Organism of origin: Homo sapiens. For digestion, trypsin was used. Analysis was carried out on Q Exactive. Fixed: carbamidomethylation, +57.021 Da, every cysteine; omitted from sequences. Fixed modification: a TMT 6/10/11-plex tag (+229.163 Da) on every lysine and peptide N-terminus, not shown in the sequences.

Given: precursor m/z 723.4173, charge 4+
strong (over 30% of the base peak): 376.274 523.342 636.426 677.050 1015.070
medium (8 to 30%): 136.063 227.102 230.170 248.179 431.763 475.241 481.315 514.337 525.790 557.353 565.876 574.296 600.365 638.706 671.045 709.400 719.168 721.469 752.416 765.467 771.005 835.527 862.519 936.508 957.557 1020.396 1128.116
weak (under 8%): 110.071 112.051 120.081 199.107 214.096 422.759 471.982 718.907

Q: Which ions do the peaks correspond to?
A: 376.274 is y1 +K | 523.342 is y2 +F | 636.426 is y3 +L | 765.467 is y4 +E | 862.519 is y5 +P | 431.763 is y5(2+) | 565.876 is b4(2+) | 721.469 is b7(2+) +PTI | 481.315 is b7(3+) | 771.005 is b8(2+) +V | 514.337 is b8(3+) | 835.527 is b9(2+) +E | 557.353 is b9(3+) | 600.365 is b10(3+) +E | 957.557 is b11(2+) +D | 638.706 is b11(3+) | 1015.070 is b12(2+) +D | 677.050 is b12(3+) | 709.400 is b13(3+) +P | 1128.116 is b14(2+) +E | 752.416 is b14(3+) | 422.759 is y5-18(2+) | 199.107 is internal PT | 227.102 is internal PE | 120.081 is immonium F | 230.170 is cleaved tag

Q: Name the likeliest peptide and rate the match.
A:
  KEGKPTIVEEDDPELFK, 99%

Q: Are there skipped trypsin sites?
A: Count: 1. Location: after K1.

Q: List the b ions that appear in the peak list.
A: b4, b7, b8, b9, b10, b11, b12, b13 and b14.

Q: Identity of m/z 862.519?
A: The m/z 862.519 peak is y5, meaning the last 5 residues (PELFK), charge 1+.